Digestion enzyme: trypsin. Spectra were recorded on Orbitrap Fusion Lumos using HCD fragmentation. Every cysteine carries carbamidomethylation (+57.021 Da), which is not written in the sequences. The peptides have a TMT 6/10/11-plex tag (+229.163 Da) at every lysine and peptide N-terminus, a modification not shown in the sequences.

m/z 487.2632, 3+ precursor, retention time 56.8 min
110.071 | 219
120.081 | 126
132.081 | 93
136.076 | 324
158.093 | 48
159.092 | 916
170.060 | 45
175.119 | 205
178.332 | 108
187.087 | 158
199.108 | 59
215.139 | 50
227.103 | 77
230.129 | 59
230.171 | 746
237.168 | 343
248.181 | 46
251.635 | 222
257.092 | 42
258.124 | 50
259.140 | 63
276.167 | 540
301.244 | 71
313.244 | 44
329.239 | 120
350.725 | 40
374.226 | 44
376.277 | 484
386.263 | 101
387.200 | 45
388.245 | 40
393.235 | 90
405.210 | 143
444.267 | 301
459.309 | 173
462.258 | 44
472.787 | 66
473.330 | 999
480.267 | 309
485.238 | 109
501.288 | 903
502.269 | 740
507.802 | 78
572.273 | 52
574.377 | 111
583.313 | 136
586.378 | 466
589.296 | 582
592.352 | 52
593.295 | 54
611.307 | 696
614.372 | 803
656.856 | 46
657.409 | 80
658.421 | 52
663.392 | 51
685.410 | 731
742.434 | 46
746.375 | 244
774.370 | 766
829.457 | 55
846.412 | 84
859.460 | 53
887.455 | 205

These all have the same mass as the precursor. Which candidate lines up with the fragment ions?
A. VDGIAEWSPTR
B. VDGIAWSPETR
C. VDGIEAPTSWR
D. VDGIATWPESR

VDGIAWSPETR (B). b and y ions with a match: 8 for A, 12 for B, 6 for C and 7 for D.

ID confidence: very high
Ions assigned:
y(1)+ 175.119
y(2)+ 276.167
y(3)+ 405.210
y(4)+ 502.269
y(4)++ 251.635
y(5)+ 589.296
y(7)+ 846.412
b(1)+ 329.239
b(2)+ 444.267
b(3)+ 501.288
b(4)+ 614.372
b(5)+ 685.410
y(1)-NH3+ 158.093
y(2)-NH3+ 259.140
y(3)-H2O+ 387.200
y(4)-NH3+ 485.238
y(5)-NH3+ 572.273
a(1)+ 301.244
a(4)+ 586.378
internal PE-CO 199.108
internal PE 227.103
internal AW-CO 230.129
internal AW 258.124
Imm-W 159.092
whole tag 230.171